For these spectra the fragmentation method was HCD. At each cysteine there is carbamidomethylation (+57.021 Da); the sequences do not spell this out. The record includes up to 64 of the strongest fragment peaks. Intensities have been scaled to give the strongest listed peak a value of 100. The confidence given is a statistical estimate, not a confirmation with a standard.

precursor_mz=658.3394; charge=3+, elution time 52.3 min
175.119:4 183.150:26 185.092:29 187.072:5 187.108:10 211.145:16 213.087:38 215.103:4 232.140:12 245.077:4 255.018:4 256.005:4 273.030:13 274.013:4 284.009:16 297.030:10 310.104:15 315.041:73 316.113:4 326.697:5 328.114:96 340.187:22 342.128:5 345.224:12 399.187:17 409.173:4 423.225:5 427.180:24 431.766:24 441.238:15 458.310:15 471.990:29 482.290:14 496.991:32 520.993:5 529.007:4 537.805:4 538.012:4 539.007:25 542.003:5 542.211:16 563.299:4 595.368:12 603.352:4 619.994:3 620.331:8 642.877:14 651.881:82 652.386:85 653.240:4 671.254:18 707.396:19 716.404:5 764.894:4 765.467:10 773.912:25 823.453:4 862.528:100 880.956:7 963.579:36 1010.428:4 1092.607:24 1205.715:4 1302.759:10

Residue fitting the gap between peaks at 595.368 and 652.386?
The distance between the peaks is 57.018, which fits the residue mass of glycine (G), 57.021.

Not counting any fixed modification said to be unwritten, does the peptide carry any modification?
No modification to report.

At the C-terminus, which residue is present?
Arginine [R].

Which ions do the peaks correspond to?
{"175.12": "y(1) +R", "232.14": "y(2) +G", "345.22": "y(3) +L", "458.31": "y(4) +I", "595.37": "y(5) +H", "652.39": "y(6) +G", "326.70": "y(6) 2+", "765.47": "y(7) +L", "862.53": "y(8) +P", "431.77": "y(8) 2+", "963.58": "y(9) +T", "482.29": "y(9) 2+", "1092.61": "y(10) +E", "1205.72": "y(11) +L", "603.35": "y(11) 2+", "1302.76": "y(12) +P", "651.88": "y(12) 2+", "716.40": "y(13) 2+ +E", "773.91": "y(14) 2+ +D", "823.45": "y(15) 2+ +V", "880.96": "y(16) 2+ +D", "619.99": "y(17) 3+ +P", "213.09": "b(2) +DP", "328.11": "b(3) +D", "427.18": "b(4) +V", "542.21": "b(5) +D", "671.25": "b(6) +E", "1010.43": "b(9) +PLE", "537.81": "y(10)-H2O 2+", "642.88": "y(12)-H2O 2+", "707.40": "y(13)-H2O 2+", "310.10": "b(3)-H2O", "409.17": "b(4)-H2O", "653.24": "b(6)-H2O", "185.09": "a(2)", "399.19": "a(4)", "183.15": "int(PL-CO)", "187.11": "int(DV-CO)", "211.15": "int(PL)", "215.10": "int(DV)", "245.08": "int(DE)", "340.19": "int(EPL)", "342.13": "int(DEP)"}

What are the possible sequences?
DPDVDEPLETPLGHILGR
Probability: 0.99
Close rivals: none close